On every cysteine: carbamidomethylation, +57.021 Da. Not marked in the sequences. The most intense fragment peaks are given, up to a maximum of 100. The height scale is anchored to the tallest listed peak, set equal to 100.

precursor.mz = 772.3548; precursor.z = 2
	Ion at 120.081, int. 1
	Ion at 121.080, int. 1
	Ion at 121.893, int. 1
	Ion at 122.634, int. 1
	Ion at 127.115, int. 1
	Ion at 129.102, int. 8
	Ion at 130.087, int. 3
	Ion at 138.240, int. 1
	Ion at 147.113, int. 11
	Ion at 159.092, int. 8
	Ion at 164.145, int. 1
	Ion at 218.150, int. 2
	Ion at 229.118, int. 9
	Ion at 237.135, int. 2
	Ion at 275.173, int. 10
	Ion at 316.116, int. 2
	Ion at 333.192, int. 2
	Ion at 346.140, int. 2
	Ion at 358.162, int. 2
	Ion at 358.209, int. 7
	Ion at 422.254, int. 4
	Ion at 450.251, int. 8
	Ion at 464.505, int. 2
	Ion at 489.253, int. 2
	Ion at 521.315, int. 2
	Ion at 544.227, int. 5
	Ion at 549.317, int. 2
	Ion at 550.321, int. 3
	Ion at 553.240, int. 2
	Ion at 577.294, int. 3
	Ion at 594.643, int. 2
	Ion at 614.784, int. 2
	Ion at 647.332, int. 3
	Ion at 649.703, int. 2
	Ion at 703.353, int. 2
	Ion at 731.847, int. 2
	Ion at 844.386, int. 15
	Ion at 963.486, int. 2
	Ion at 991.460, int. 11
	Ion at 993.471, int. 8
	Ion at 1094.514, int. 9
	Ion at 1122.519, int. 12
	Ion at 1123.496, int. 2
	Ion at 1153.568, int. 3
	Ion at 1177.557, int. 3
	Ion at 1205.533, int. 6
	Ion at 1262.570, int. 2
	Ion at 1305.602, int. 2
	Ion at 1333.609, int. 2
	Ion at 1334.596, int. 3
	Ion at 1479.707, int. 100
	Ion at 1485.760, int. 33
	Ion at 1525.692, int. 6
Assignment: WSALRDDFMM[+15.9949]GAK, highly likely or WSALRDDFM[+15.9949]MGAK, less likely
Monoisotopic mass: 1542.6959 Da | Matched intensity: 31% | Bonds covered: 6 of 12 | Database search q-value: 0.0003 | Precursor neutral mass: 1542.695 Da
Fragment annotation under the best match: 120.08 (imm F) | 129.10 (y1-H2O+) | 130.09 (y1-NH3+) | 147.11 (y1+) | 159.09 (imm W) | 218.15 (y2+) | 275.17 (y3+) | 358.21 (y4-CH4SO+) | 553.24 (y5+) | 844.39 (b7+) | 991.46 (b8+) | 1094.51 (a9+) | 1122.52 (b9+) | 1205.53 (b10-CH4SO+) | 1262.57 (b11-CH4SO+)

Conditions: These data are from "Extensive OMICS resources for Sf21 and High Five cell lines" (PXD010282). The study covers Spodoptera frugiperda and Trichoplusia ni. Sample details: strain: High Five; material: cells; extract: tryptic peptides, high pH reversed-phase prefractionated; method: MaxQuant Andromeda peak list, HCD FTMS. Digestion protease: trypsin. Processing: isotope clusters collapsed and converted to charge 1; other peaks left as measured.